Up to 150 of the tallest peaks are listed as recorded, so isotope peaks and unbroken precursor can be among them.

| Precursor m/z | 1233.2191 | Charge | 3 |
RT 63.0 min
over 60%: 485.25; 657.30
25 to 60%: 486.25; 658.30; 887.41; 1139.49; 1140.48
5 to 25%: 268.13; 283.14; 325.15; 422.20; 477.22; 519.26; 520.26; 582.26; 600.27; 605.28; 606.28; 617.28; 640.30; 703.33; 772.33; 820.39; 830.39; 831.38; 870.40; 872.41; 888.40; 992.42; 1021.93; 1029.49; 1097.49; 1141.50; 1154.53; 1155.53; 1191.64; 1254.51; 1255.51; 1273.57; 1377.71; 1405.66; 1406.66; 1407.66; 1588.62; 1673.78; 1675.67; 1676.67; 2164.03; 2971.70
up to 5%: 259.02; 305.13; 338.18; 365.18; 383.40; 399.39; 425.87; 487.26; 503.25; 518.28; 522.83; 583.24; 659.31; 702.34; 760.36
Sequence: GPQGHQGPAGPP(ox)GPPGPP(ox)GPPGVSGGGYDFGYDGDFYR (speculative, 15%); or GPQGHQGPAGPP(ox)GPPGPPGPP(ox)GVSGGGYDFGYDGDFYR (speculative, 15%); or something unlisted (fair, 70%)
Marked peaks under the best match: 268.13 is internal GPP(ox); 283.14 is b3; 338.18 is y2; 365.18 is internal PP(ox)GP; 422.20 is internal P(ox)GPPG; 477.22 is b5; 485.25 is y3; 486.25 is y3 M+1; 487.26 is y3 M+2; 519.26 is internal PP(ox)GPPG; 520.26 is internal PP(ox)GPPG M+1; 582.26 is y4-H2O; 583.24 is y4-NH3; 600.27 is y4; 605.28 is b6; 606.28 is b6 M+1; 617.28 is b14-H2O^2; 657.30 is y5; 658.30 is y5 M+1; 703.33 is b16^2; 772.33 is y6; 830.39 is b9; 870.40 is b10-NH3; 887.41 is b10; 992.42 is y8; 1097.49 is b12; 1139.49 is y9; 1154.53 is b13; 1155.53 is b13 M+1; 1254.51 is y10; 1255.51 is y10 M+1; 1405.66 is b16; 1406.66 is b16 M+1; 1407.66 is b16 M+2; 1588.62 is y14; 1675.67 is y15; 1676.67 is y15 M+1

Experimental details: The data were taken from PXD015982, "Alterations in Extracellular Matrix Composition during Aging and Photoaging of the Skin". The sample derives from Homo sapiens. The sample: material: skin, hip; extract: insoluble ECM fraction (CNBr digest). The enzyme used for digestion was trypsin. Instrument: LTQ Orbitrap Velos (fragmentation by HCD).